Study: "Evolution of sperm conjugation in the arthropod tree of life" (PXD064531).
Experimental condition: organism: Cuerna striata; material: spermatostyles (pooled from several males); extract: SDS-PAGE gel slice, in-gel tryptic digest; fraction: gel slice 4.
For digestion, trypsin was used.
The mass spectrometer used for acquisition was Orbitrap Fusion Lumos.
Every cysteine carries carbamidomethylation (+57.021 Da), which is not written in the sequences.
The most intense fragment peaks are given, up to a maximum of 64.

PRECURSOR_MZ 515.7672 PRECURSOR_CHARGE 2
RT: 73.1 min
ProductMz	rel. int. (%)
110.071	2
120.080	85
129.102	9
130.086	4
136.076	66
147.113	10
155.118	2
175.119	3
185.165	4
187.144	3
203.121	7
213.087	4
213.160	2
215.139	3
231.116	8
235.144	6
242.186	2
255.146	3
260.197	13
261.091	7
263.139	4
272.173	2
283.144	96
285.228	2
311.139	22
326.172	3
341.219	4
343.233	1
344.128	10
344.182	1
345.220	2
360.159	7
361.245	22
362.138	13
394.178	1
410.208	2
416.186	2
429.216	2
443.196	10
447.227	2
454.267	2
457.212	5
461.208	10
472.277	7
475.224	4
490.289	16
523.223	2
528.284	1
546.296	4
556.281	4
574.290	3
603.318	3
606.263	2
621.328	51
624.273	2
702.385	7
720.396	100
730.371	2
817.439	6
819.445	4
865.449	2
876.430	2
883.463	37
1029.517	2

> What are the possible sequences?
  FYVMETLK (confident, 99%)

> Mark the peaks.
147.113,y1
260.197,y2
361.245,y3
490.289,y4
621.328,y5
720.396,y6
883.463,y7
311.139,b2
410.208,b3
129.102,y1-18
130.086,y1-17
242.186,y2-18
343.233,y3-18
472.277,y4-18
603.318,y5-18
702.385,y6-18
865.449,y7-18
283.144,a2
187.144,int TL-28
203.121,int VM-28
215.139,int TL
231.116,int VM
235.144,int YV-28
261.091,int ME
263.139,int YV
326.172,int ETL-18
344.128,int MET-18
344.182,int ETL
360.159,int VME
362.138,int MET
394.178,int YVM
461.208,int VMET
475.224,int METL
523.223,int YVME
120.080,imm(F)
136.076,imm(Y)

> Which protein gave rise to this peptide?
Citrate transport protein (g.42918, A0A1B6GPJ7, Cuerna arida), residues 203 to 210.

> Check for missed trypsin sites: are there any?
None present.

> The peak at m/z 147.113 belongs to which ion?
The m/z 147.113 peak is y1, meaning the last residue (K), charge 1+.

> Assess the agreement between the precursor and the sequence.
The calculated m/z comes out at 515.7675, for an error of -0.6 ppm.